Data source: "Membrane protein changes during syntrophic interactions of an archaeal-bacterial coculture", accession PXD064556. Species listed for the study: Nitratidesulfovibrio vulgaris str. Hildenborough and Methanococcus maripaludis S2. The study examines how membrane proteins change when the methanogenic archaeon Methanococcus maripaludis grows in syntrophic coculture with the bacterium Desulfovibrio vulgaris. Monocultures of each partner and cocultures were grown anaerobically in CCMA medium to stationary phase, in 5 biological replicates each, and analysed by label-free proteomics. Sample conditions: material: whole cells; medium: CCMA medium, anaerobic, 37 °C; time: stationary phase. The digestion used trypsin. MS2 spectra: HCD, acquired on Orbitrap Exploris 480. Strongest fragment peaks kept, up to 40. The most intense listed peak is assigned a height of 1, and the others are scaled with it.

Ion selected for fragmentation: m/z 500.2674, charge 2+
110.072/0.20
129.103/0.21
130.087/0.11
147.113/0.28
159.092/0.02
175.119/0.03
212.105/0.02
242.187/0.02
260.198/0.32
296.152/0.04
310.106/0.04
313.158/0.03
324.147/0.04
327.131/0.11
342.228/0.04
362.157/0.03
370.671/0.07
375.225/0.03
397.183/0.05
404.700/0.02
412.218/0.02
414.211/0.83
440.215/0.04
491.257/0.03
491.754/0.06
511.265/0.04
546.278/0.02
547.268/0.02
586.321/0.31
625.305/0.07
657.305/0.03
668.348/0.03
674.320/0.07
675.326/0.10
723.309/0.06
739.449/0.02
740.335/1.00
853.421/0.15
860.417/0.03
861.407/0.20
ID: RAADPNDIK
Certainty: 99%
Lower-ranked matches: -
Elemental formula: C41H70N14O15
Backbone bonds with an ion: 5 of 8
Protein: Glyceraldehyde-3-phosphate dehydrogenase (gap, Q6M0E6)
Measured neutral mass: 998.520 Da
Stretches of unproven order: R1-D4
Fragment ions:
* 129.103 = y1-H2O
* 130.087 = y1-NH3
* 147.113 = y1
* 212.105 = int(PN)
* 242.187 = y2-H2O
* 260.198 = y2
* 313.158 = b6²⁺
* 327.131 = int(DPN)
* 362.157 = b7-NH3²⁺
* 370.671 = b7²⁺
* 375.225 = y3
* 397.183 = b4-NH3
* 414.211 = b4
* 440.215 = int(PNDI)
* 491.257 = prec-H2O²⁺
* 491.754 = prec-NH3²⁺
* 511.265 = b5
* 586.321 = y5
* 625.305 = b6
* 723.309 = b7-NH3
* 740.335 = b7
* 853.421 = b8